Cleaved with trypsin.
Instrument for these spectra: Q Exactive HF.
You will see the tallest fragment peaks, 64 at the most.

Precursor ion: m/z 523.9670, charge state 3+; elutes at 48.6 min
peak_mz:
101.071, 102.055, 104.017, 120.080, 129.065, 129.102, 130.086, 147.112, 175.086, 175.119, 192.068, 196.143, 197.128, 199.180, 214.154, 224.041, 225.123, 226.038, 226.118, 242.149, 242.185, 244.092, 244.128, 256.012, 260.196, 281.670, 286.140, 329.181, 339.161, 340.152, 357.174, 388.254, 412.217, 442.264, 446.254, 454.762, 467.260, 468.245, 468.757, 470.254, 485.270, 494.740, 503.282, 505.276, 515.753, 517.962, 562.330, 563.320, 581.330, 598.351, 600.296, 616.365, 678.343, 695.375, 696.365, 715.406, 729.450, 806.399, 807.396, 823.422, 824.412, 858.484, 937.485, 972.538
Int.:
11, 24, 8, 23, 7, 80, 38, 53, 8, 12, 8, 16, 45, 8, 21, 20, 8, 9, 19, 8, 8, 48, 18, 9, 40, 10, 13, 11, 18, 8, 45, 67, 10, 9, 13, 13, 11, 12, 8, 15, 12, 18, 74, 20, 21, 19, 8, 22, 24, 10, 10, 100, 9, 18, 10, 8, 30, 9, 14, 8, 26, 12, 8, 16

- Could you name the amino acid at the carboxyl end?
  Lysine [K].

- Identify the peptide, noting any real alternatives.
  1. QLDKLNELLDGALK	0.99

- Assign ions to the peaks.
  101.071 (a1), 102.055 (immonium E), 129.065 (internal-GA), 129.102 (y1-H2O), 130.086 (y1-NH3), 147.112 (y1), 214.154 (a2), 225.123 (b2-NH3), 242.149 (b2), 242.185 (y2-H2O), 244.092 (internal-NE), 244.128 (internal-DK), 260.196 (y2), 286.140 (internal-LDG), 329.181 (a3), 339.161 (b3-H2O), 340.152 (b3-NH3), 357.174 (b3), 388.254 (y4), 412.217 (b7-H2O++), 467.260 (b4-H2O), 468.245 (b4-NH3), 468.757 (b8-H2O++), 485.270 (b4), 503.282 (y5), 517.962 (precursor-H2O+++), 581.330 (b5-NH3), 598.351 (b5), 616.365 (y6), 695.375 (b6-NH3), 729.450 (y7), 823.422 (b7-H2O), 824.412 (b7-NH3), 858.484 (y8), 937.485 (b8-NH3), 972.538 (y9)

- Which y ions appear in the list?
  y1, y2, y4, y5, y6, y7, y8 and y9.

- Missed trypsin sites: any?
  n = 1; after K4.

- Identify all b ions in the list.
  b2, b3, b4 and b5.